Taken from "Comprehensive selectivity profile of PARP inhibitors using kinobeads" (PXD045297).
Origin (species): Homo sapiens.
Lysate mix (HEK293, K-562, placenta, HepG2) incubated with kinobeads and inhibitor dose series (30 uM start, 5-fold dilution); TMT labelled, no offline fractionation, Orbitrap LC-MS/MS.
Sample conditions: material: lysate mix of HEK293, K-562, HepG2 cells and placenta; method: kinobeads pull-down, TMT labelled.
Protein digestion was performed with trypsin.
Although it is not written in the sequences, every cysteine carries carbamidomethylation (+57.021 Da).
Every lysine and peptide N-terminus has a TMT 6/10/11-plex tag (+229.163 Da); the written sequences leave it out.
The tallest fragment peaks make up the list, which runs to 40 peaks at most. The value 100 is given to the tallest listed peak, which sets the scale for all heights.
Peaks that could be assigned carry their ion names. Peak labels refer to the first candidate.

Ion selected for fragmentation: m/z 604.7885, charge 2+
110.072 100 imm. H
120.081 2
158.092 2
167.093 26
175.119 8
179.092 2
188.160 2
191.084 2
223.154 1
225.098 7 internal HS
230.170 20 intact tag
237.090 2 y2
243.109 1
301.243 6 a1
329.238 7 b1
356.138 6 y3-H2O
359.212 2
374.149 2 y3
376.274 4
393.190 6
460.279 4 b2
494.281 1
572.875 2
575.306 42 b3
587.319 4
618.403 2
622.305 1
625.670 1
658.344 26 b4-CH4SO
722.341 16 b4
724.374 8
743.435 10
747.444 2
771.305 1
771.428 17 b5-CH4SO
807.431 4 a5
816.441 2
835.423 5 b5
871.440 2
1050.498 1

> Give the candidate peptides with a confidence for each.
VMDM[Oxidation]LHSM (0.99)

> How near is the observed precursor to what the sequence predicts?
Error in ppm: +1.8 (calculated m/z 604.7874).

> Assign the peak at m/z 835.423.
The identity of the m/z 835.423 peak is b5: the first 5 residues (VMDML), charge 1+.

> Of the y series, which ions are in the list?
y2 and y3.